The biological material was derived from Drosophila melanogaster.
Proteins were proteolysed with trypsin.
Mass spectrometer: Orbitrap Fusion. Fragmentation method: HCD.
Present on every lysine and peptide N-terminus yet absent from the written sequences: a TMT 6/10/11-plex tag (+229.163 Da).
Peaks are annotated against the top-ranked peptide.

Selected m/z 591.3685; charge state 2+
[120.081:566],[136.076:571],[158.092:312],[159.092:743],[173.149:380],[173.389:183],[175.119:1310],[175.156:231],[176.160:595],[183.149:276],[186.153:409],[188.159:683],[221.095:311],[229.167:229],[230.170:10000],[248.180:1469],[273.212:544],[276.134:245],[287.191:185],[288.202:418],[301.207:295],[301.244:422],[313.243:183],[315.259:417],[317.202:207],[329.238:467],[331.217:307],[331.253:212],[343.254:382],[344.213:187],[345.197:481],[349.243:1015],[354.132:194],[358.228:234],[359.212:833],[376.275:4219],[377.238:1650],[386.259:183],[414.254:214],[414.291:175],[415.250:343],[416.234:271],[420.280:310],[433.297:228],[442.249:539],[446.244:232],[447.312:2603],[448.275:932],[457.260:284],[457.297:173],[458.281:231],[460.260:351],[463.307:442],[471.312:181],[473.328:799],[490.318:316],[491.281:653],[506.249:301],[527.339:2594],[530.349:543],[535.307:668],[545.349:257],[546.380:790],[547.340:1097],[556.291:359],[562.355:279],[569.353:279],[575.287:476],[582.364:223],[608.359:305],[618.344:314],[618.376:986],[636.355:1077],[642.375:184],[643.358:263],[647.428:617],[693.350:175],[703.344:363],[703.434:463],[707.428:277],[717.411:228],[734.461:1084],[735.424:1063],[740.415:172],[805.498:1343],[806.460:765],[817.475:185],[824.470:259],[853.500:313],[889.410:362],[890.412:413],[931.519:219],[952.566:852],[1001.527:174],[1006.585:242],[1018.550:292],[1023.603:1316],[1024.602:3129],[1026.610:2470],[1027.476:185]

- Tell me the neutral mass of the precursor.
  The value is 1180.722 Da, the product of (m/z − 1.00728) and 2.

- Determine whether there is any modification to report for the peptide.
  No modification to report.

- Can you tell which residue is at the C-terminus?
  Lysine (K).

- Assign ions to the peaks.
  {"imm F": 120.081, "tag ion": 230.170, "a1": 349.243, "y1": 376.275, "b1": 377.238, "a2": 420.280, "y2": 447.312, "b2": 448.275, "b3": 535.307, "y3": 546.380, "precursor-H2O++": 582.364, "a4": 608.359, "b4-H2O": 618.344, "b4": 636.355, "y4": 647.428, "a5": 707.428, "b5-H2O": 717.411, "y5": 734.461, "b5": 735.424, "y6": 805.498, "b6": 806.460}

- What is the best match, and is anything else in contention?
  FASTVAK, 0.99

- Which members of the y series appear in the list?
  y1, y2, y3, y4, y5 and y6.